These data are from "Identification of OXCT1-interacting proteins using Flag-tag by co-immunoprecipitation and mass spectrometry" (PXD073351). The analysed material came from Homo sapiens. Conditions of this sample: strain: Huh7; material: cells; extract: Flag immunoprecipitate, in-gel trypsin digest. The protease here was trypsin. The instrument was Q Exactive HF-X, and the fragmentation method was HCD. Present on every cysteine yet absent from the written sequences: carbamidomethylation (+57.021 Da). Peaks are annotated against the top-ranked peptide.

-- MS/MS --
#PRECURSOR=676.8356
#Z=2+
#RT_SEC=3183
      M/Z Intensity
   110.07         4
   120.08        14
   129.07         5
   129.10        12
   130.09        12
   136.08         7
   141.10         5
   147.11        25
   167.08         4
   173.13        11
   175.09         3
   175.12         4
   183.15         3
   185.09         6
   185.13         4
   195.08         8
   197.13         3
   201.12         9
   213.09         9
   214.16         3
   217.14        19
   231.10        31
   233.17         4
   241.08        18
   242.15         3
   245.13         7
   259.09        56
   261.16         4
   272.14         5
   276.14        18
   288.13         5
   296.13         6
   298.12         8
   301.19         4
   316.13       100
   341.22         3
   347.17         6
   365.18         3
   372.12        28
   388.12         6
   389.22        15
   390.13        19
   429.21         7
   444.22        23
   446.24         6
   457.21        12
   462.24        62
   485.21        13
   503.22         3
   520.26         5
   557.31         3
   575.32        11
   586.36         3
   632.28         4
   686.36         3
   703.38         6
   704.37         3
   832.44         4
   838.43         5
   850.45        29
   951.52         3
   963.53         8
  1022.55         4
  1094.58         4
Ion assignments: internal PW[+31.9898] at 316.13; y3 at 462.24; b2 at 259.09; a2 at 231.10; y6 at 850.45; b3-H2O at 372.12; y1 at 147.11; y3-H2O at 444.22; internal MI-CO at 217.14; b3 at 390.13; b2-H2O at 241.08; internal FQ at 276.14; internal IFQ at 389.22; Imm-F at 120.08; b4-H2O at 485.21; y1-NH3 at 130.09; y1-H2O at 129.10; y4 at 575.32; y7 at 963.53; internal MI at 245.13; internal IPW[+31.9898] at 429.21; y2-H2O at 347.17; y5 at 703.38; internal PW[+31.9898]-CO at 288.13; internal MIFQ at 520.26; internal IF-CO at 233.17; b5-H2O at 632.28; y8 at 1094.58; internal IF at 261.16; y4-H2O at 557.31; y5-NH3 at 686.36; internal QI at 242.15; y2 at 365.18; b4 at 503.22; internal QI-CO at 214.16
Proposed peptide: EEMIFQIPW[+31.9898]K, probability 90%
Molecular formula: C63H93N13O18S
Calculated mass: 1351.6482 Da
Precursor error: +6.2 ppm
Bond coverage: 8 of 9
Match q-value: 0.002
Protein: Interferon regulatory factor 1 (IRF1, P10914)
Neutral mass: 1351.657 Da
Residues whose order the peaks leave open: none